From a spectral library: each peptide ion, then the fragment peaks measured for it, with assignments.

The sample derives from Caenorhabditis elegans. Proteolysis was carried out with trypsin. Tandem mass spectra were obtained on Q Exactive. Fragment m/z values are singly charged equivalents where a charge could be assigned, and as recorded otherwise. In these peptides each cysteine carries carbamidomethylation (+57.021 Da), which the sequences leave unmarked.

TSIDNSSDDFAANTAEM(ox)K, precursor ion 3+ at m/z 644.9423
143.081 14 internal AA
147.112 13 y1
161.092 36 a2
173.128 10
186.087 7 internal AN
189.087 38 b2
216.097 14 internal NT
230.077 13 internal DN
230.149 21 y2-64
284.161 22 b3-18
294.148 51 y2
318.091 6 internal SDD
341.181 15
346.157 7 y6-18^2+
346.654 11 y6-17^2+
405.126 12 internal SSDD
405.179 29 y3-18
417.196 17 b4
423.190 17 y3
430.229 18 y4-64
459.670 6
494.228 48 y4
519.168 10
560.278 32
595.273 35 y5
601.243 8 b6-17
628.294 13
692.295 26 y6-17
699.331 11
709.316 72 y6
716.357 60 y7-64
762.348 9 y7-18
763.342 25
780.357 100 y7
787.397 30 y8-64
834.362 7 y8-17
851.392 44 y8
917.338 9 b9-18
918.343 15 b9-17
935.354 92 b9
Assignment confidence: 99%